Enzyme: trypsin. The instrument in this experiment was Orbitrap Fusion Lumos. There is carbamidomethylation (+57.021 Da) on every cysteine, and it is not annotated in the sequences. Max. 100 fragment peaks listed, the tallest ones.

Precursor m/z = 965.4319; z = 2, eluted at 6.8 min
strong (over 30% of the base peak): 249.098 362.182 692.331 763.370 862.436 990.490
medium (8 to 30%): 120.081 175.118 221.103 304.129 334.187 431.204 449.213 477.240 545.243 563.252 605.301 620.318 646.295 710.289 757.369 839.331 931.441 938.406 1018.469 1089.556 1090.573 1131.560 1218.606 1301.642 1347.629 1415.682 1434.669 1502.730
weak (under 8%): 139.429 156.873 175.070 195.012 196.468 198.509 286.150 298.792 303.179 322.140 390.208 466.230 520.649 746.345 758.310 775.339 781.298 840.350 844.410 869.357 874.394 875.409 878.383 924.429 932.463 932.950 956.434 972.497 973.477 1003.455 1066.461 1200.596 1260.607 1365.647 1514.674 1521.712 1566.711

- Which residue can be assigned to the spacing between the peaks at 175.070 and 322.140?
  A difference of 147.070 is observed; it matches phenylalanine (F), residue mass 147.068.

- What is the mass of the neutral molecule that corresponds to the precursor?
  1928.849 Da, found by subtracting 1.00728 from the m/z and multiplying the difference by 2.

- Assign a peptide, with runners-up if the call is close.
    SSFSSSSELSSSHGPGFSR, probability 99%

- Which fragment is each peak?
  175.118 is y1 +R; 620.318 is y6; 757.369 is y7 +H; 844.410 is y8 +S; 931.441 is y9 +S; 466.230 is y9²⁺; 1018.469 is y10 +S; 1131.560 is y11 +L; 1260.607 is y12 +E; 1347.629 is y13 +S; 1434.669 is y14 +S; 1521.712 is y15 +S; 175.070 is b2 +SS; 322.140 is b3 +F; 878.383 is b18²⁺; 449.213 is y4-NH3; 304.129 is b3-H2O; 781.298 is b8-H2O; 869.357 is b18-H2O²⁺; 956.434 is precursor-H2O²⁺; 120.081 is immonium F

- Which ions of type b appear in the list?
  b2, b3 and b18.